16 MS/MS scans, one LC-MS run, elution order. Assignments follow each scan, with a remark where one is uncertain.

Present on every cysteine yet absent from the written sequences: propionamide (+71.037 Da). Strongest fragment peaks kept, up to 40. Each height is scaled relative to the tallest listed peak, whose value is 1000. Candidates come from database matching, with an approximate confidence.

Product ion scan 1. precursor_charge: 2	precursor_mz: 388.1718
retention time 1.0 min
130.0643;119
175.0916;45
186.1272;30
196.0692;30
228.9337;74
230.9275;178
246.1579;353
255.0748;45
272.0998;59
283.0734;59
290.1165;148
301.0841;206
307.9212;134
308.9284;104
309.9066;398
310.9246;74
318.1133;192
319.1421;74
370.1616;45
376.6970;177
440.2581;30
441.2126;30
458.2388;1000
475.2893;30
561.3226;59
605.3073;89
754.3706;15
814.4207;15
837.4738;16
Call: no peptide assigned
Observed mass: 774.329 Da

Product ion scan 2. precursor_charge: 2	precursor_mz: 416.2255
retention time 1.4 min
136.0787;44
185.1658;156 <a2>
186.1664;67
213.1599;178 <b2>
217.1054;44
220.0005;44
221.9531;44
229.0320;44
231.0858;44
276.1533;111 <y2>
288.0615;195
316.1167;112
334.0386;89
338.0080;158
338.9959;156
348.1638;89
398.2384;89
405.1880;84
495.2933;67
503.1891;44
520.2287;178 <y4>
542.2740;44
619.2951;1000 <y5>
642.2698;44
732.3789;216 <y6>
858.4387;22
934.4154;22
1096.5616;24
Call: VLVDEEK
Chance of being right: 80%
Observed mass: 830.436 Da

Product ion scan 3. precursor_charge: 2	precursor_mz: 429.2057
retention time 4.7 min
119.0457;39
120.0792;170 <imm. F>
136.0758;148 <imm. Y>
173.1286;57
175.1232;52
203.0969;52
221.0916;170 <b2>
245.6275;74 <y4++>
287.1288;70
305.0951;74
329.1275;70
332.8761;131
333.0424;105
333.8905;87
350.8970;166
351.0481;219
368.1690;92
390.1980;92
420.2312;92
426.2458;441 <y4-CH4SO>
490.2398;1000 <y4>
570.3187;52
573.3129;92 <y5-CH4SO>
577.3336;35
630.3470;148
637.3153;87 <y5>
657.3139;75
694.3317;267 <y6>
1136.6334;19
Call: YGFPAM[Oxidation]R
Chance of being right: 40%
Observed mass: 856.397 Da

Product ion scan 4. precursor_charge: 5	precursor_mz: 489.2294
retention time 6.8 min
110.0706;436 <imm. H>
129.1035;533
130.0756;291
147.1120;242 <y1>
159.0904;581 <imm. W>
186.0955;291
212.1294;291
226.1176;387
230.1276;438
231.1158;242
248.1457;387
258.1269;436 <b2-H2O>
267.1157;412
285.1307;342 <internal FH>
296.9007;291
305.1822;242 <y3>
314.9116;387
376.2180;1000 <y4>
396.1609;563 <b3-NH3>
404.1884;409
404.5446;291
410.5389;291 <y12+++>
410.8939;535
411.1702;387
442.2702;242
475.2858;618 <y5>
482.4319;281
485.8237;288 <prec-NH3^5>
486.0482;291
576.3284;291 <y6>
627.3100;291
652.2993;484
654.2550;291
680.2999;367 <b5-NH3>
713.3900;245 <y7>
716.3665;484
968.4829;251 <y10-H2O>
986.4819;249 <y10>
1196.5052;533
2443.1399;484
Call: QFHFHWGASDDKGSEHTVAGTK
Chance of being right: 90%
Backbone bonds with an ion: 8 of 21; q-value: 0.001; Observed mass: 2441.111 Da; Order not shown by the fragments: Q1-D10, D11-K12, G13-E15, G20-T21

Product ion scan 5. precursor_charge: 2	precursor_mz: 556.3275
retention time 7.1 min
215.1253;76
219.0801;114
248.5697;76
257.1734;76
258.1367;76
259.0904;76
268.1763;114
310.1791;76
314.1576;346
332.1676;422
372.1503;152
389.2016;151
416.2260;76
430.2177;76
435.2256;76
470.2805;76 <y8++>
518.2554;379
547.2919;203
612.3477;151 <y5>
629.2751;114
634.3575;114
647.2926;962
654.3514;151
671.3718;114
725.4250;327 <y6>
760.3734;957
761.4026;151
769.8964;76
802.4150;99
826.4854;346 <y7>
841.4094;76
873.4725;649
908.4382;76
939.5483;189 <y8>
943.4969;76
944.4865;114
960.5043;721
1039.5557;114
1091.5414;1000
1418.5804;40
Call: ATLTLTHLNK
Chance of being right: 90%
Backbone bonds with an ion: 4 of 9; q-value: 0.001; Observed mass: 1110.640 Da; Order not shown by the fragments: A1-T2, T6-K10

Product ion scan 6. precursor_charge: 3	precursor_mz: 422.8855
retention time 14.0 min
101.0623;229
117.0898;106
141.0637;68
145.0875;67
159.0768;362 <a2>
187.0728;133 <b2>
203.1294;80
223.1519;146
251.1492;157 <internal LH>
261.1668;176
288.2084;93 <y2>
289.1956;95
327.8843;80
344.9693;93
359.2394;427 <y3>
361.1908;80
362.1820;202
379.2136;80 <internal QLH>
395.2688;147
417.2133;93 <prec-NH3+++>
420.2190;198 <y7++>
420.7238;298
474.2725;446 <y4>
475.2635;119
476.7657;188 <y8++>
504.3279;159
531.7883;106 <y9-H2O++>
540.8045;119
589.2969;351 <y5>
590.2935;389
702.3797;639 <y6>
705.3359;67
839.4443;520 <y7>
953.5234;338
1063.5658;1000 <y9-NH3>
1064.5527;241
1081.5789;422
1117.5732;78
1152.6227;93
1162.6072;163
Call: DAQLHLDDALR
Chance of being right: 99%
Backbone bonds with an ion: 8 of 10; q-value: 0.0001; Observed mass: 1265.635 Da; Order not shown by the fragments: D1-A2, L10-R11

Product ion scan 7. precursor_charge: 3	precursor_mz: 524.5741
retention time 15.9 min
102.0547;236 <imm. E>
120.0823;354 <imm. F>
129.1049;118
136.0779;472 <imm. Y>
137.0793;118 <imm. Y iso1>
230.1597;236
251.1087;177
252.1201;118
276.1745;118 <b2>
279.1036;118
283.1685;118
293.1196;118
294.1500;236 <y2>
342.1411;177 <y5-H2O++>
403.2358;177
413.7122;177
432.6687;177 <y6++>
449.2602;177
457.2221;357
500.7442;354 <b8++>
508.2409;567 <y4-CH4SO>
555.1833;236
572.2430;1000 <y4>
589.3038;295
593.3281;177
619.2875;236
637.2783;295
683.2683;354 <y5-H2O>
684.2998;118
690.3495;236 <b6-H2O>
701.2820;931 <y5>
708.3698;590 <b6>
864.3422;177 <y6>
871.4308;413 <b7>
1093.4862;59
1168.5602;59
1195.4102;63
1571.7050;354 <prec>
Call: FKVFADYEDYM[Oxidation]K
Chance of being right: 90%
Backbone bonds with an ion: 5 of 11; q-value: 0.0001; Observed mass: 1570.700 Da; Order not shown by the fragments: F1-K2, V3-D6, D9-Y10, M11-K12

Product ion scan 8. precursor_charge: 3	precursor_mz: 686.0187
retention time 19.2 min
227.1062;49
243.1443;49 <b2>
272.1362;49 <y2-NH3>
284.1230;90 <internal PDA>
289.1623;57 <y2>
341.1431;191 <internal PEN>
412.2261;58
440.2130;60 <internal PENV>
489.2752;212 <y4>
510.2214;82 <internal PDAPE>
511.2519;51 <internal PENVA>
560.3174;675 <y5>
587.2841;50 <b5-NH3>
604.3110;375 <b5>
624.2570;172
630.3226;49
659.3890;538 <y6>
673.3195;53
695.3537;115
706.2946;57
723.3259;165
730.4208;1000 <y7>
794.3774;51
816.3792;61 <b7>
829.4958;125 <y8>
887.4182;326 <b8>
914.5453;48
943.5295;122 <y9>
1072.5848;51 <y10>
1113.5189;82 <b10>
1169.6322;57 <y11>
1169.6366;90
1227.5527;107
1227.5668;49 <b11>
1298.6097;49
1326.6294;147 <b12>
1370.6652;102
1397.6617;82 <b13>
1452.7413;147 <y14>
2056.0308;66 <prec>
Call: NKFDVPDAPENVAVATVNR
Chance of being right: 99%
Backbone bonds with an ion: 12 of 18; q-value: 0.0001; Species: Dicentrarchus labrax; Observed mass: 2055.034 Da; Order not shown by the fragments: N1-K2, F3-V5, P6-D7, T16-V17, N18-R19

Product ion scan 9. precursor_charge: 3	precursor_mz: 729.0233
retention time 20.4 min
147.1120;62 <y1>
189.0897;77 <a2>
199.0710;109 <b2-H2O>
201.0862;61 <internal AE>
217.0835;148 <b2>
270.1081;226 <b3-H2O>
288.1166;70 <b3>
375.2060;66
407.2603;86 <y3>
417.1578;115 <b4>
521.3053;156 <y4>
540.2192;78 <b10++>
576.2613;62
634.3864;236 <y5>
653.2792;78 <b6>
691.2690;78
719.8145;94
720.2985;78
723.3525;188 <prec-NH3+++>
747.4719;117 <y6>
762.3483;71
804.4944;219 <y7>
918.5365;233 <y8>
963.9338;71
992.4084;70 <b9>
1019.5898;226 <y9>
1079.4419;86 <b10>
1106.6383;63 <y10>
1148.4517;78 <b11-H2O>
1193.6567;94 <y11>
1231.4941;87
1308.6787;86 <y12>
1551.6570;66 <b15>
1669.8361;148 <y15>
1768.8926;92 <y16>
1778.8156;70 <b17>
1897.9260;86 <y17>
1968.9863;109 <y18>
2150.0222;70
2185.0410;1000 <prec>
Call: DTAEVHSHDSSTNGLINFLK
Chance of being right: 99%
Backbone bonds with an ion: 16 of 19; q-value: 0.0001; Observed mass: 2184.048 Da; Order not shown by the fragments: D1-T2, S7-H8, F18-L19

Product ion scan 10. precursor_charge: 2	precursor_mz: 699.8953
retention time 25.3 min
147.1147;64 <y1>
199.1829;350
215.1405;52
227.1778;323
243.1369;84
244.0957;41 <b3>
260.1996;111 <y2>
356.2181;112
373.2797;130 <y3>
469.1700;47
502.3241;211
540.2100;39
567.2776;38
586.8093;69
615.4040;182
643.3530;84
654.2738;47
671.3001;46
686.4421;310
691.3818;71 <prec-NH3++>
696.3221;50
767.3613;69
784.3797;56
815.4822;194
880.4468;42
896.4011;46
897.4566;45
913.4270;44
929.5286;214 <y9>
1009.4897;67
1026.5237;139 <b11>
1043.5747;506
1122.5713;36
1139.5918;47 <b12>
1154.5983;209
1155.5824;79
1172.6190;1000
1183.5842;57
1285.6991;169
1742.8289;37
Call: AGDILTSPDVGLLK
Chance of being right: 50%
Observed mass: 1397.776 Da

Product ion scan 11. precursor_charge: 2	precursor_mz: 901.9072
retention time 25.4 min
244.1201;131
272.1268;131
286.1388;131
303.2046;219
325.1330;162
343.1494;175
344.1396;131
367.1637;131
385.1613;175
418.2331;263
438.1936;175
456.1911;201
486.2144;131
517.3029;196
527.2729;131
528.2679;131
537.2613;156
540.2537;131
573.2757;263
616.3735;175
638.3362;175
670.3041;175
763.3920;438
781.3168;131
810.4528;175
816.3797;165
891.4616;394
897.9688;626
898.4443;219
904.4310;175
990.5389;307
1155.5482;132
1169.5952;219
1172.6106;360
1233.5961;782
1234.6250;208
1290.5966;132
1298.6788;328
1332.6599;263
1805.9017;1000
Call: no confident match
Observed mass: 1801.800 Da

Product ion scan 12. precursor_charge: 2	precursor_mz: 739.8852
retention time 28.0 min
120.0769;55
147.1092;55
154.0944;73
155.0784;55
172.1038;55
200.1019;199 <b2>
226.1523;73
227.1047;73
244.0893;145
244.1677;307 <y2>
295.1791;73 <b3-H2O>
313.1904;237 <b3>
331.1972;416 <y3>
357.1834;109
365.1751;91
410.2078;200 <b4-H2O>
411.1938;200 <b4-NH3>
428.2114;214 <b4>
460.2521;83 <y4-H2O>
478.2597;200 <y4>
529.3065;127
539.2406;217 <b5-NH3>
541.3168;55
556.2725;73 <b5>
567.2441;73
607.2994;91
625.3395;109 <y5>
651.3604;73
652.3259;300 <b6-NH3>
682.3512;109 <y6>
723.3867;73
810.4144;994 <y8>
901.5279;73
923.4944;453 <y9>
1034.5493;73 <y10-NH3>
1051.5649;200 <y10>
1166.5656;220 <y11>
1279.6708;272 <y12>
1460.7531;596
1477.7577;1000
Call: QAIDQIAGGFFSPK
Chance of being right: 99%
Backbone bonds with an ion: 10 of 13; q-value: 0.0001; Observed mass: 1477.756 Da; Order not shown by the fragments: Q1-A2, A7-G8, P13-K14

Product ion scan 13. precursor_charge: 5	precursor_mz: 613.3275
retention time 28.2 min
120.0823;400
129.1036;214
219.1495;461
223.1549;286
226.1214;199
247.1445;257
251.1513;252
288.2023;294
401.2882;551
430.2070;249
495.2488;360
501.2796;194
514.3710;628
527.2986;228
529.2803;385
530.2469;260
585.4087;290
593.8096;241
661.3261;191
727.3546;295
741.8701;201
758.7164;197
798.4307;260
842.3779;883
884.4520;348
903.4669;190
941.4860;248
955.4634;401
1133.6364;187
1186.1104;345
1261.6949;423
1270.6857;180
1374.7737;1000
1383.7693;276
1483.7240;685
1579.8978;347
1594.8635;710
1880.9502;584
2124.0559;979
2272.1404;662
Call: not identified
Observed mass: 3061.601 Da

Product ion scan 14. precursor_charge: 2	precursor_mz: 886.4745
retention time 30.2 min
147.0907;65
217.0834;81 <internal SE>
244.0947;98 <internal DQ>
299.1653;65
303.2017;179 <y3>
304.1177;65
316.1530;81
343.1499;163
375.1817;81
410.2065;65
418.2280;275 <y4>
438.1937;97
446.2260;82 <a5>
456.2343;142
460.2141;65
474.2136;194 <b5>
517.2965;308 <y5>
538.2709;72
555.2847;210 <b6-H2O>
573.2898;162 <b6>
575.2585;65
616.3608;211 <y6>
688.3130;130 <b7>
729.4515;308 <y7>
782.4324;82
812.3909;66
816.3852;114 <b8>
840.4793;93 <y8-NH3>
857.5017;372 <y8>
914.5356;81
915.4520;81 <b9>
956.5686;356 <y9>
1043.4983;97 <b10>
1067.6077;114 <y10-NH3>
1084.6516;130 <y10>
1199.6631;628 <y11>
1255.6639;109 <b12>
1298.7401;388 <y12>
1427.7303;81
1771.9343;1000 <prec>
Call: LGSSEVDQVQLVVDGVK
Chance of being right: 99%
Backbone bonds with an ion: 10 of 16; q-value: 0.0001; Species: Dicentrarchus labrax; Observed mass: 1770.934 Da; Order not shown by the fragments: L1-E5, G15-K17

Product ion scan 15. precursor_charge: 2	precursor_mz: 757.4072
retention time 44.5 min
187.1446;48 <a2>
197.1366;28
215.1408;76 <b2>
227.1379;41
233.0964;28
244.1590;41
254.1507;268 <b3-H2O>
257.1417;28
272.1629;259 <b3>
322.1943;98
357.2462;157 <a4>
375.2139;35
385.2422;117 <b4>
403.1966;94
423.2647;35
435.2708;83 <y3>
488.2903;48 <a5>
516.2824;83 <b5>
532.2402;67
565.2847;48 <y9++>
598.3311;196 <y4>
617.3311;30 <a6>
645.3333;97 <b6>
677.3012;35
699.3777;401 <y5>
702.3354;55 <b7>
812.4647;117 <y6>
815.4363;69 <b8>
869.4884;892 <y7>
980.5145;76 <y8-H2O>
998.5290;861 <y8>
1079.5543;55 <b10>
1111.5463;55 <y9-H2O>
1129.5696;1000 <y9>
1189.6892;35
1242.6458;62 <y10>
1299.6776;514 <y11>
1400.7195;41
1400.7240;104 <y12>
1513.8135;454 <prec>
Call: ITGLMEGLTYIFR
Chance of being right: 99%
Backbone bonds with an ion: 10 of 12; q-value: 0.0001; Species: Dicentrarchus labrax; Observed mass: 1512.800 Da; Order not shown by the fragments: I11-R13

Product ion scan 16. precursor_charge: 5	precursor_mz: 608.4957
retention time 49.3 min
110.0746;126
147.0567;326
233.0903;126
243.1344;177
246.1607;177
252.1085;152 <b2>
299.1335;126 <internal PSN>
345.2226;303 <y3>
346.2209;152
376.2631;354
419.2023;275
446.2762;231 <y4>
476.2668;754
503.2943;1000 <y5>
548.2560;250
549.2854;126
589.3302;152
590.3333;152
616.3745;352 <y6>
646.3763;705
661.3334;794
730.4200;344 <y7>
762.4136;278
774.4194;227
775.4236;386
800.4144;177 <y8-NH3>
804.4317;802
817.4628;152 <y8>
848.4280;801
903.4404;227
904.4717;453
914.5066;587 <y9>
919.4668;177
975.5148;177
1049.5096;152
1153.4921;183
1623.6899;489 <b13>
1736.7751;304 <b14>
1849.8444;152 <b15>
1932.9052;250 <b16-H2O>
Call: HNHGFMWNEHLGYILTCPSNLGTGLR
Chance of being right: 90%
Backbone bonds with an ion: 11 of 25; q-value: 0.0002; Observed mass: 3037.442 Da; Order not shown by the fragments: H1-N2, H3-Y13, T16-C17, G24-R26

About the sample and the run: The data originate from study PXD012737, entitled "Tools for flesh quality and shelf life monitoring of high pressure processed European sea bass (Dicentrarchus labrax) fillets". The sample was obtained from Dicentrarchus labrax. Sample conditions: run type: pooled QC. Digestion was done with trypsin. MS instrument: TripleTOF 5600.